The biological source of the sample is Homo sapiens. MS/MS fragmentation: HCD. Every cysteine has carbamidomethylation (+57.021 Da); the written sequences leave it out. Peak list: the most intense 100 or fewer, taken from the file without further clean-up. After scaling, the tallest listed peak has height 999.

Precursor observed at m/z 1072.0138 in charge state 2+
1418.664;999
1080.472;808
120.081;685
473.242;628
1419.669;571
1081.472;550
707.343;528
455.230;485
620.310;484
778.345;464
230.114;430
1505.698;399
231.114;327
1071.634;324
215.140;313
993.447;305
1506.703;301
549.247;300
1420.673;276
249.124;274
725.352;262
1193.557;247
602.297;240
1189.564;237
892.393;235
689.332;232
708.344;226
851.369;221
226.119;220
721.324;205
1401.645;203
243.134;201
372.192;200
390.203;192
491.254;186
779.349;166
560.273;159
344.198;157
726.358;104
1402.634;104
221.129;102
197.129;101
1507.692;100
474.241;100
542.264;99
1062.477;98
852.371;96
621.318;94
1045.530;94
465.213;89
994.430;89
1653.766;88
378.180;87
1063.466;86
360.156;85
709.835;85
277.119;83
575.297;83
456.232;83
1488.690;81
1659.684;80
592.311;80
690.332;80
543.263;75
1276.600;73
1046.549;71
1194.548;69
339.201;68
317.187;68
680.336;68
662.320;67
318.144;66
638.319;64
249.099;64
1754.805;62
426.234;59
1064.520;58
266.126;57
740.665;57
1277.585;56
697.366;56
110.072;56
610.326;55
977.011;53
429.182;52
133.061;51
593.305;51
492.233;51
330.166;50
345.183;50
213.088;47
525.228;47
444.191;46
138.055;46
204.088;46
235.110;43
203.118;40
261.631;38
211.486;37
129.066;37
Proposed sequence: EIFTFSPQISTNGPEHQPN - near certain, 99%
Modifications: none | Formula: C95H139N25O32 | Theoretical neutral mass: 2142.0018 Da | Error: +5.2 ppm | Share of listed intensity explained: 69% | Cleavages seen: 13 of 18 | Source protein: Calcium-activated chloride channel regulator 2 (CLCA2, Q9UQC9) | Position in protein: 835-853 | Taxon: Homo sapiens | Observed mass: 2142.013 Da | Residues whose order the peaks leave open: E1-I2, P7-Q8, P14-Q17
Ion assignments:
- y13, 1418.664
- y10, 1080.472
- imm(F), 120.081
- b4-H2O, 473.242
- y13 iso1, 1419.669
- y10 iso1, 1081.472
- b6-H2O, 707.343
- b5-H2O, 620.310
- y7, 778.345
- y2, 230.114
- y14, 1505.698
- FT-H2O internal, 231.114
- a2, 215.140
- y9, 993.447
- y14 iso1, 1506.703
- y13 iso2, 1420.673
- FT internal, 249.124
- b6, 725.352
- y11, 1193.557
- y8, 892.393
- b6-H2O iso1, 708.344
- PQ internal, 226.119
- y6, 721.324
- y13-NH3, 1401.645
- b2, 243.134
- b3-H2O, 372.192
- b3, 390.203
- b4, 491.254
- y7 iso1, 779.349
- b6 iso1, 726.358
- FT-CO internal, 221.129
- b4-H2O iso1, 474.241
- b5-H2O iso1, 621.318
- b9-H2O, 1045.530
- y13 2+, 709.835
- y14-NH3, 1488.690
- PQI internal, 339.201
- b5, 638.319
- SPQI internal, 426.234
- HQ internal, 266.126
- imm(H), 110.072
- a5, 610.326
- y1, 133.061
- y2-NH3, 213.088
- FS internal, 235.110